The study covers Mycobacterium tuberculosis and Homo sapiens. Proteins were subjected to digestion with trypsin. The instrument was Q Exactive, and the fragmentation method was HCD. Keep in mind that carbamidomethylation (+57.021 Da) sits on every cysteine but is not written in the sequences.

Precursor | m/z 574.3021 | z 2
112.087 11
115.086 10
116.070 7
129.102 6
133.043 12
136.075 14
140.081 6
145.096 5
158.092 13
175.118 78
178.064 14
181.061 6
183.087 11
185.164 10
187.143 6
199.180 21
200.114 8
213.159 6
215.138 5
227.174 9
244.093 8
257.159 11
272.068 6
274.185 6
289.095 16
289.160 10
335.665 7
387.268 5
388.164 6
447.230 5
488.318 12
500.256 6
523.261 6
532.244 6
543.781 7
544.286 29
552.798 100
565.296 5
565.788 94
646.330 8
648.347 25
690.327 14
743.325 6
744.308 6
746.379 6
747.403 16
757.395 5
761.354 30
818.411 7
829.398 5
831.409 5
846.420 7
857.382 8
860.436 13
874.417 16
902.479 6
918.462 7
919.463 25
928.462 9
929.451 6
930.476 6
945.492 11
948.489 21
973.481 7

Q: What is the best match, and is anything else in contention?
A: (carb)-RSNVCTLVR (prob. 90%)

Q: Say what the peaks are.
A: 112.087 -> immonium R-NH3, 133.043 -> immonium C(cam), 158.092 -> y1-NH3, 175.118 -> y1, 200.114 -> b1, 257.159 -> y2-NH3, 274.185 -> y2, 387.268 -> y3, 488.318 -> y4, 500.256 -> b4, 565.296 -> parent-H2O^2, 565.788 -> parent-NH3^2, 648.347 -> y5, 743.325 -> b6-H2O, 744.308 -> b6-NH3, 846.420 -> a7, 857.382 -> b7-NH3, 874.417 -> b7, 930.476 -> y8-H2O, 945.492 -> a8, 948.489 -> y8, 973.481 -> b8

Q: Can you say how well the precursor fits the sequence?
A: The computed m/z is 574.3037; the error is therefore -2.7 ppm.

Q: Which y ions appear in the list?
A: y1, y2, y3, y4, y5 and y8.